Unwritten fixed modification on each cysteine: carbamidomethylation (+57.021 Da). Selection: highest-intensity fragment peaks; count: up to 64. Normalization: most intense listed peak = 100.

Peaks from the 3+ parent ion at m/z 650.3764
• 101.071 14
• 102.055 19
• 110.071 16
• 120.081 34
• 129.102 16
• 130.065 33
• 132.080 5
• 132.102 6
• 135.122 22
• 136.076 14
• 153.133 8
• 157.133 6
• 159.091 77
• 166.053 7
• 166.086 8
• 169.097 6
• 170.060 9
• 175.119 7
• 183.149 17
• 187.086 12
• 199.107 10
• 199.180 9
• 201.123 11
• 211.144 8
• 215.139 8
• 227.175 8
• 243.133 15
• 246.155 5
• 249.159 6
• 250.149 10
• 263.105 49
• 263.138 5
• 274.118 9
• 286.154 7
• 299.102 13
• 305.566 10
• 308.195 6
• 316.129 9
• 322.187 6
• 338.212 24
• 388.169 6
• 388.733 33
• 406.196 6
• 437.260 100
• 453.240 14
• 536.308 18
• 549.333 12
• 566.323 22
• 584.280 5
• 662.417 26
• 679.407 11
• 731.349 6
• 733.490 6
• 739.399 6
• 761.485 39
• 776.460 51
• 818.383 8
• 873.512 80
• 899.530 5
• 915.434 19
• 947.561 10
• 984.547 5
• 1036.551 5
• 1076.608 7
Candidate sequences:
  K(+6)DSVLLVWEPPIIDGGAK(+6) (firm)
Calculated monoisotopic mass: 1948.1072 Da
Precursor error: +0.1 ppm
Bond coverage: 12 of 17
Organism: Mus musculus
Measured neutral mass: 1948.107 Da
Order taken from the database: K1-D2, S3-L5, G15-A17
Marked peaks: 102.055 = imm. E; 135.122 = y1-H2O+; 153.133 = y1+; 159.091 = imm. W; 183.149 = internal PI-CO; 199.180 = internal LL-CO; 211.144 = internal PI; 227.175 = internal LL; 250.149 = b2+; 286.154 = internal VW; 308.195 = internal PPI; 316.129 = internal WE; 338.212 = y4+; 388.733 = y8++; 437.260 = y9++; 453.240 = y5+; 536.308 = internal PPIID; 549.333 = b5+; 566.323 = y6+; 662.417 = b6+; 679.407 = y7+; 733.490 = a7+; 761.485 = b7+; 776.460 = y8+; 873.512 = y9+; 947.561 = b8+; 984.547 = y10-H2O+; 1076.608 = b9+

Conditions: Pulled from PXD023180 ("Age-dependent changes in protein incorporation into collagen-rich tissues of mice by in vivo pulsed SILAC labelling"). The sample was obtained from Mus musculus. Conditions of this sample: treatment: pulsed SILAC heavy lysine diet. Digest: trypsin. Precursor fragmentation: HCD.